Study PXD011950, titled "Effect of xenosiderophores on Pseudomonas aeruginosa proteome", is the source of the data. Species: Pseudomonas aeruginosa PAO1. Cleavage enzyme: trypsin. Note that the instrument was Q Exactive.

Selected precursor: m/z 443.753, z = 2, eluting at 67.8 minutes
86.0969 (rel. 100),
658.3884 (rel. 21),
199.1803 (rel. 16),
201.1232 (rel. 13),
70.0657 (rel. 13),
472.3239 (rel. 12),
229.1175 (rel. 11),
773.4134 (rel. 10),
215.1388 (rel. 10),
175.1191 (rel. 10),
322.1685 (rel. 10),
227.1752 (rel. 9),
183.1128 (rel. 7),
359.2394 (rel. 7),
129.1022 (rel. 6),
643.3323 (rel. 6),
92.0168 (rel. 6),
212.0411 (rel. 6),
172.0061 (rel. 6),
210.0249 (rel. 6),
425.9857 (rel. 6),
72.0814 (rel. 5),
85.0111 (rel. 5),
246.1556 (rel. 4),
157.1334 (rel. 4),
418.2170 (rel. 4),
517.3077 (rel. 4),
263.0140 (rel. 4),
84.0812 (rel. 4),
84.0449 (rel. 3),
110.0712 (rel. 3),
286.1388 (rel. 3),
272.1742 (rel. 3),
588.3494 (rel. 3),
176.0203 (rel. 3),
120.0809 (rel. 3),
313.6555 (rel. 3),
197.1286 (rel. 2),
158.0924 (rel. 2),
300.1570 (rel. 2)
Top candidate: LDGELLAR - 0.99
Monoisotopic mass: 885.4920 Da
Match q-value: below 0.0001
From protein: AMB antimetabolite synthetase AmbE (ambE, Q9I1H3)
Location: 1395-1402
Species: Pseudomonas aeruginosa
Precursor neutral mass: 885.491 Da
Residues whose order the peaks leave open: none
Peak annotations: [(84.0449, "E-H2O immonium"), (86.0969, "L/I immonium"), (158.0924, "y(1)-NH3"), (175.1191, "y(1)"), (199.1803, "internal LL-CO"), (201.1232, "a(2)"), (227.1752, "internal LL"), (229.1175, "b(2)"), (246.1556, "y(2)"), (286.1388, "b(3)"), (300.1570, "internal GEL"), (359.2394, "y(3)"), (472.3239, "y(4)"), (658.3884, "y(6)"), (773.4134, "y(7)")]